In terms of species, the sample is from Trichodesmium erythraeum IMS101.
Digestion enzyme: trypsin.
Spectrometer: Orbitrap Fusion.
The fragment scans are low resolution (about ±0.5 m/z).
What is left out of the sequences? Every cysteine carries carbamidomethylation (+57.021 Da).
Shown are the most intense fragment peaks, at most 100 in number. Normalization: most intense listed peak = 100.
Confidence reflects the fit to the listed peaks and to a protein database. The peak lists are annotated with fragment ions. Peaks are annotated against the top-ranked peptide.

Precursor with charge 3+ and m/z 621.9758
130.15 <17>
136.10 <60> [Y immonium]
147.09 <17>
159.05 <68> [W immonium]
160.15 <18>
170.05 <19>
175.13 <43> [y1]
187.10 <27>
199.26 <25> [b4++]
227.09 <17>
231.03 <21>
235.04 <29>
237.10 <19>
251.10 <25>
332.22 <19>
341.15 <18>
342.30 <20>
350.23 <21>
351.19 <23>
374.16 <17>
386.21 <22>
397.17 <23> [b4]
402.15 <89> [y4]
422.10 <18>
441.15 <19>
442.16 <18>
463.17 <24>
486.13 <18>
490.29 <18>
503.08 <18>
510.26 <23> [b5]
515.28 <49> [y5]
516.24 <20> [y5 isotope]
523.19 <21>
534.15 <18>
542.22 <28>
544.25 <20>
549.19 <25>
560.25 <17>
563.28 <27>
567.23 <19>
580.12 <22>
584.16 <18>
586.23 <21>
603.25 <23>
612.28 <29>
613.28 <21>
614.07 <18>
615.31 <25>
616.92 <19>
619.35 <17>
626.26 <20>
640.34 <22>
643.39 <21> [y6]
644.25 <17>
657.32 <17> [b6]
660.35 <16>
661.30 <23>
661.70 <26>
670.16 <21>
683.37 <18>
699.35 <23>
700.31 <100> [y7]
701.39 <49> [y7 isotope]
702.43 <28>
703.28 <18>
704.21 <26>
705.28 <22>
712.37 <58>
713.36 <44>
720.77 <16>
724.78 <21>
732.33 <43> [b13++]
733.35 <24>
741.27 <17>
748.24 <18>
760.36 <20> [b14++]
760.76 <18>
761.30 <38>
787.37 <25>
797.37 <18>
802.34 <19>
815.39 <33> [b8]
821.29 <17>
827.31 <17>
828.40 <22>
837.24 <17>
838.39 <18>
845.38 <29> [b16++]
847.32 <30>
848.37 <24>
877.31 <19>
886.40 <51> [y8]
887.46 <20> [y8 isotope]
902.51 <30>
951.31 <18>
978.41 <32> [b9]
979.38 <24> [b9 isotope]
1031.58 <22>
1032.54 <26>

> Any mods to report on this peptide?
Negative.

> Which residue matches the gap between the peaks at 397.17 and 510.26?
Measured gap 113.09 versus residue mass 113.08: a match to leucine or isoleucine (L/I).

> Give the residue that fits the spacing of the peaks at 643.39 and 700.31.
gap=56.92; residue=glycine (G); residue mass=57.02

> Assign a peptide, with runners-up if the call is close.
DGSHIFTGYWGQLGLGR (99%)

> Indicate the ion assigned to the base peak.
m/z 700.31 = y7; the last 7 residues (GQLGLGR), charge 1+.

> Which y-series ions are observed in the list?
y1, y4, y5, y6, y7 and y8.

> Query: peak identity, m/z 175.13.
You are looking at y1 at m/z 175.13, which corresponds to the last residue (R), charge 1+.

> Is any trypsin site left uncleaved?
The peptide contains none.